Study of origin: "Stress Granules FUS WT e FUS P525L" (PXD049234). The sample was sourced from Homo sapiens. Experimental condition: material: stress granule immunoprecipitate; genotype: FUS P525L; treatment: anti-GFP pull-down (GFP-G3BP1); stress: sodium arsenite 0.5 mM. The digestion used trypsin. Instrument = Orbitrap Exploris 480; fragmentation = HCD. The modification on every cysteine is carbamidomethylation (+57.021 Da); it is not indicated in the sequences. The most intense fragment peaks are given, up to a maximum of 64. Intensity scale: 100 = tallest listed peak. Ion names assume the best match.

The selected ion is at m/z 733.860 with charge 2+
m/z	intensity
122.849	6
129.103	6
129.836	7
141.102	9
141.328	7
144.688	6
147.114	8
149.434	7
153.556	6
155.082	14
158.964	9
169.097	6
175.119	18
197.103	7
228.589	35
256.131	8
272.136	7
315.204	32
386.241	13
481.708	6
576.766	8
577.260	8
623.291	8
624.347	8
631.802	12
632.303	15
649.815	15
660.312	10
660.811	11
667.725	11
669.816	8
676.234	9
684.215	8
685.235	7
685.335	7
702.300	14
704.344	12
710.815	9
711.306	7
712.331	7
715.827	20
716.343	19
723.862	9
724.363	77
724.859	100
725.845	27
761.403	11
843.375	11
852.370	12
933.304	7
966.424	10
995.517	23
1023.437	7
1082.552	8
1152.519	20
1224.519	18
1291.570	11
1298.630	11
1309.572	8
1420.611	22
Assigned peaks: 147.114 (y1 +K); 315.204 (y3 +PA); 386.241 (y4 +A); 624.347 (y6 +HT); 761.403 (y7 +H); 995.517 (y9 +PH); 1082.552 (y10 +S); 1298.630 (y12 +SE); 649.815 (y12++); 685.335 (y13++ +A); 169.097 (b2 +PA); 256.131 (b3 +S); 843.375 (b8); 1152.519 (b11 +HTA); 576.766 (b11++); 660.811 (b13++ +PA); 129.103 (y1-H2O); 141.102 (a2); 724.859 (parent-H2O++)
Best hit: PASESPHHHTAPAK 99%
Modifications: none
Calculated monoisotopic mass: 1465.7062 Da
Bonds covered: 10 of 13
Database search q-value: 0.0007
Protein: Cystathionine beta-synthase (CBS, P35520)
Residues: 59-72
Taxon: Homo sapiens
Neutral mass: 1465.705 Da
Order not shown by the fragments: P6-H7, H9-T10, P12-A13